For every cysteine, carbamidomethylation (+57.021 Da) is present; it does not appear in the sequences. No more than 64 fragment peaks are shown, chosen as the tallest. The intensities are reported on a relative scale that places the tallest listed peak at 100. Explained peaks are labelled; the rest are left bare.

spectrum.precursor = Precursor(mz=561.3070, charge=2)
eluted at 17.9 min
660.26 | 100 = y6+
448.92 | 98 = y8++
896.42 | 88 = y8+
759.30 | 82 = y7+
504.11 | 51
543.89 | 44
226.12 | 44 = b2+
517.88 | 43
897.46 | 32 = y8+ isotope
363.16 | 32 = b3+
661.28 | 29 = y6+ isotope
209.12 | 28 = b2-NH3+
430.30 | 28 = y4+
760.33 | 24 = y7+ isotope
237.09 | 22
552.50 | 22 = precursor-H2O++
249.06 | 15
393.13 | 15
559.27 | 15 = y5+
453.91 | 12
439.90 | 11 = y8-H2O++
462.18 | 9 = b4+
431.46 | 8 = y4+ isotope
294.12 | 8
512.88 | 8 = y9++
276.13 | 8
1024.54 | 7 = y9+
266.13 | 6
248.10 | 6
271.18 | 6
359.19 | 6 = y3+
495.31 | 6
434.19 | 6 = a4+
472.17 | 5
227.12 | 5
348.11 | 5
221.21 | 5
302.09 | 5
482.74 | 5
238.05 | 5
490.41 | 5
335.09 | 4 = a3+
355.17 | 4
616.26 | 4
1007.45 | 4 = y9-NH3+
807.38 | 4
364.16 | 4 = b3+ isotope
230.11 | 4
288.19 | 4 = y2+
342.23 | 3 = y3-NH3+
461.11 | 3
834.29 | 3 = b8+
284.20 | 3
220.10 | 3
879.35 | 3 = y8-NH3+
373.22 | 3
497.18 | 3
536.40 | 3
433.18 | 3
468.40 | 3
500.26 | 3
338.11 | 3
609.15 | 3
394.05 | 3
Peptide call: PQHVTEAALR, probability 0.99
Formula: C48H80N16O15; Mass error: +0.5 ppm; Share of listed intensity explained: 68%; Backbone bonds with an ion: 8 of 9; Protein match: Transaldolase (tal, P19669); Protein positions: 169-178; Protein's organism: Bacillus subtilis; Observed mass: 1120.599 Da; Peptide ends: one end was not made by the enzyme; Residues whose order the peaks leave open: L9-R10

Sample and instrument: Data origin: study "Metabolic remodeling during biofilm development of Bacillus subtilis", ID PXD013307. Taxon: Bacillus subtilis subsp. subtilis NCIB 3610 = ATCC 6051 = DSM 10. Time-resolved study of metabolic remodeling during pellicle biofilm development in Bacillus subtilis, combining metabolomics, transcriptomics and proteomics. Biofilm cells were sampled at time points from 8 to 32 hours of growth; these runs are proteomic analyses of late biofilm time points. Protease: trypsin. Precursor fragmentation: HCD. Fragments were measured at unit resolution, so match them within 0.5 m/z.